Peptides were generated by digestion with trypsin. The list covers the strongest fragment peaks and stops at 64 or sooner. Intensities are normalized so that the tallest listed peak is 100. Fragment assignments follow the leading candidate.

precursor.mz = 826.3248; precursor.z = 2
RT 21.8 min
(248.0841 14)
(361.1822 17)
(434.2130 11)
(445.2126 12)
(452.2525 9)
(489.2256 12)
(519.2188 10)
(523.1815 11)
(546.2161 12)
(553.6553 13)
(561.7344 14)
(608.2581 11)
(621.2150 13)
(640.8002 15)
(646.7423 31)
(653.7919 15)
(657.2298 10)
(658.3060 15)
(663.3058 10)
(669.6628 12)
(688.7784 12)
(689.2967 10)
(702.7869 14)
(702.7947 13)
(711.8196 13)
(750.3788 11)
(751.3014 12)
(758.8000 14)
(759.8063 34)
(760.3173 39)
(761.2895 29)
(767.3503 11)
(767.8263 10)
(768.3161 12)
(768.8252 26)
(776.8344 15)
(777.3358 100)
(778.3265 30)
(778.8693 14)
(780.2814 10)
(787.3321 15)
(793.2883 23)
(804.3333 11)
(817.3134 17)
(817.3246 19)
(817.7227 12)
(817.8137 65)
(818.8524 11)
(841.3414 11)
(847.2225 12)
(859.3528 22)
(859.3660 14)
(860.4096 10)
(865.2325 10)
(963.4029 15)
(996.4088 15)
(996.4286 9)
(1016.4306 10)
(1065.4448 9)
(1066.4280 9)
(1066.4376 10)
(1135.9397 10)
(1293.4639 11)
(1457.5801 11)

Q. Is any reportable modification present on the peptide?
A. Yes, the peptide carries phosphorylation on S10.

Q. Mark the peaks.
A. 248.0841 [y2] | 489.2256 [y5] | 793.2883 [y7] | 963.4029 [y9] | 1457.5801 [y13] | 859.3528 [b8] | 996.4088 [b9] | 702.7869 [b13^2] | 759.8063 [b14^2] | 841.3414 [b8-18] | 1065.4448 [b10-98] | 561.7344 [b11-98^2] | 653.7919 [b13-98^2] | 751.3014 [b14-17^2] | 777.3358 [precursor-98^2] | 817.3134 [precursor-18^2] | 817.8137 [precursor-17^2]

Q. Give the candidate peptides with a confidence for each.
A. HGSYEDAVHS[+79.9663]GALND
Conf.: 0.99

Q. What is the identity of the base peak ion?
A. The peak at m/z 777.3358 is the ion precursor-98^2, which here means the whole peptide after loss of phosphoric acid.